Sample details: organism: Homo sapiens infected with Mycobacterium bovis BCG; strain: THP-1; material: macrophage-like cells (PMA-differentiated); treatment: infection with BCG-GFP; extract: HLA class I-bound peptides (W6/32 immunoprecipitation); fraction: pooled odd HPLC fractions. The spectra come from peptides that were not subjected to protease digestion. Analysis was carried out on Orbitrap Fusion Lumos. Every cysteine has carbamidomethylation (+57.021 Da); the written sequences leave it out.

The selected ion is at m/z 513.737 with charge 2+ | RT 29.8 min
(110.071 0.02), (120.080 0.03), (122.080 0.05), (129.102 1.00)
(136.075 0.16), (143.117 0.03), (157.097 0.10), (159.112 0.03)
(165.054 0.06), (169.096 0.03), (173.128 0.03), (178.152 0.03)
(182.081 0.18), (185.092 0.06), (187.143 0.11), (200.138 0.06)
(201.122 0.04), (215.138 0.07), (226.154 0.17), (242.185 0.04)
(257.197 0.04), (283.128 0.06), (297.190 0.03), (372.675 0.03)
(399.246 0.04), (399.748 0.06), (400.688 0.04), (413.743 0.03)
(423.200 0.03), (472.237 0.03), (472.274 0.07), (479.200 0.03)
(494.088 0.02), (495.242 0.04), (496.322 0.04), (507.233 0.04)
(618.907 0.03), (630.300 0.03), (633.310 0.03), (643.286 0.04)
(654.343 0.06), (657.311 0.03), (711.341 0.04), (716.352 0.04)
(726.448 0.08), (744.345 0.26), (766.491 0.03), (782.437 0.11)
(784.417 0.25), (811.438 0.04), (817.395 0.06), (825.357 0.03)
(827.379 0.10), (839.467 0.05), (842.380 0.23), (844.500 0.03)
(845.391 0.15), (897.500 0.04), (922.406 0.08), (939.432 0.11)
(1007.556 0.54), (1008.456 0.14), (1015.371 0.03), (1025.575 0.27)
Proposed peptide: SPMRTGNTY [near certain, 99%]
PTMs: none
Bond coverage: 7 of 8
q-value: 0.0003
Measured neutral mass: 1025.459 Da
Assignments:
(110.071 0.02) (?), (120.080 0.03) (?), (122.080 0.05) (?), (129.102 1.00) (?)
(136.075 0.16) (immonium Y), (143.117 0.03) (?), (157.097 0.10) (a2), (159.112 0.03) (?)
(165.054 0.06) (?), (169.096 0.03) (?), (173.128 0.03) (?), (178.152 0.03) (?)
(182.081 0.18) (y1), (185.092 0.06) (b2), (187.143 0.11) (?), (200.138 0.06) (?)
(201.122 0.04) (?), (215.138 0.07) (?), (226.154 0.17) (?), (242.185 0.04) (?)
(257.197 0.04) (?), (283.128 0.06) (y2), (297.190 0.03) (?), (372.675 0.03) (b7^2)
(399.246 0.04) (?), (399.748 0.06) (?), (400.688 0.04) (?), (413.743 0.03) (?)
(423.200 0.03) (b8^2), (472.237 0.03) (b4), (472.274 0.07) (?), (479.200 0.03) (?)
(494.088 0.02) (?), (495.242 0.04) (?), (496.322 0.04) (?), (507.233 0.04) (?)
(618.907 0.03) (?), (630.300 0.03) (b6), (633.310 0.03) (?), (643.286 0.04) (?)
(654.343 0.06) (?), (657.311 0.03) (internal PMRTGN), (711.341 0.04) (y6), (716.352 0.04) (a7)
(726.448 0.08) (?), (744.345 0.26) (b7), (766.491 0.03) (?), (782.437 0.11) (?)
(784.417 0.25) (?), (811.438 0.04) (?), (817.395 0.06) (a8), (825.357 0.03) (y7-NH3)
(827.379 0.10) (b8-H2O), (839.467 0.05) (?), (842.380 0.23) (y7), (844.500 0.03) (?)
(845.391 0.15) (b8), (897.500 0.04) (?), (922.406 0.08) (y8-NH3), (939.432 0.11) (y8)
(1007.556 0.54) (?), (1008.456 0.14) (?), (1015.371 0.03) (?), (1025.575 0.27) (?)